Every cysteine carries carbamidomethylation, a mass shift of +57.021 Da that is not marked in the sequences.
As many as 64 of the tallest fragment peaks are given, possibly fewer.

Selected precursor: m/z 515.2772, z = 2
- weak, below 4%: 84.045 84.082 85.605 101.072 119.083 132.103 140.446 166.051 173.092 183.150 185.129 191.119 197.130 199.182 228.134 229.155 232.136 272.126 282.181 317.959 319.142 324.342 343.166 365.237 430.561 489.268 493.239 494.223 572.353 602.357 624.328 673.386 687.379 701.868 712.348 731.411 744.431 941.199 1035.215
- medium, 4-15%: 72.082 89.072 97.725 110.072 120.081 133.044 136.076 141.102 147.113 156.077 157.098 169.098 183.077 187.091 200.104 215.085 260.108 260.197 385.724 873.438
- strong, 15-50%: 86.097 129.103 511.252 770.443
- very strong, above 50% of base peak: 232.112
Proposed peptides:
1. CVPALNDIK (confidence 0.99)
PTMs: only the fixed ones
Chemical formula: C44H76N12O14S
Share of listed intensity explained: 67%
Bond coverage: 6 of 8
Source protein: Heat shock protein 60 (NEMVEDRAFT_v1g178049, A7RHS7)
Location: 457-465
Taxon: Nematostella vectensis
Residues whose order the peaks leave open: C1-V2, N6-D7
Fragment annotation:
72.082: imm V
84.082: imm K-NH3
86.097: imm L/I
129.103: y1-H2O
133.044: a1
141.102: internal PA-CO
147.113: y1
169.098: internal PA
185.129: internal AL
197.130: internal VP
228.134: internal LN
232.112: a2
260.108: b2
260.197: y2
282.181: internal PAL
385.724: y7²⁺
489.268: y4
511.252: internal PALND
602.357: y5
673.386: y6
770.443: y7

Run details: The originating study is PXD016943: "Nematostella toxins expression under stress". Organism: Nematostella vectensis. The sample: material: whole polyps (3 females pooled); strain: North Carolina population; treatment: control (20 °C, normal conditions). The protease used was trypsin. Note that the data were acquired on Q Exactive with HCD fragmentation.